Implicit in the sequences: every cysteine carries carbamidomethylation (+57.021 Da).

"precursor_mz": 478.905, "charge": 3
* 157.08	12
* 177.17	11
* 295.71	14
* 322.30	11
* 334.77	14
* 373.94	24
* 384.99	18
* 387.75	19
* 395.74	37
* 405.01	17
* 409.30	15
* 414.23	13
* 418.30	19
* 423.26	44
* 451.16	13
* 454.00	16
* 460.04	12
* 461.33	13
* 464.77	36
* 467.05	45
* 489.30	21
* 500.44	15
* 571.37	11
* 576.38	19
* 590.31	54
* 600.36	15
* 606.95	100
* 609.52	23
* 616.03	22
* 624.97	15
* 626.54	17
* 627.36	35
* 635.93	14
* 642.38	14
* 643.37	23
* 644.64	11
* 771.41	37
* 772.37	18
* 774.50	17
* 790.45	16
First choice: GFGHVEFATAEAAK
Assignment confidence: 99%
Chemical formula: C65H95N17O20
Cleavages seen: 7 of 13
Order not shown by the fragments: G1-F2, G3-E6, E11-A12, A13-K14
Interpreted peaks: 418.30 y4; 489.30 y5; 590.31 y6; 295.71 y6(2+); 405.01 y8(2+); 616.03 y12(2+); 627.36 b6; 774.50 b7; 387.75 b7(2+); 423.26 b8(2+); 609.52 b12(2+); 643.37 y7-18; 790.45 y8-18; 395.74 y8-18(2+); 606.95 y12-18(2+); 414.23 b8-18(2+); 464.77 b9-18(2+); 500.44 b10-18(2+); 600.36 b12-18(2+); 635.93 b13-18(2+); 177.17 a2

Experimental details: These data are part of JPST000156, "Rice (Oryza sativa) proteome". Organism of origin: Oryza sativa. Sample conditions: material: undifferentiated cultured cells; extract: tryptic digest. The protease here was trypsin. Note that the instrument was LTQ Orbitrap. The fragment scans are low resolution (about ±0.5 m/z).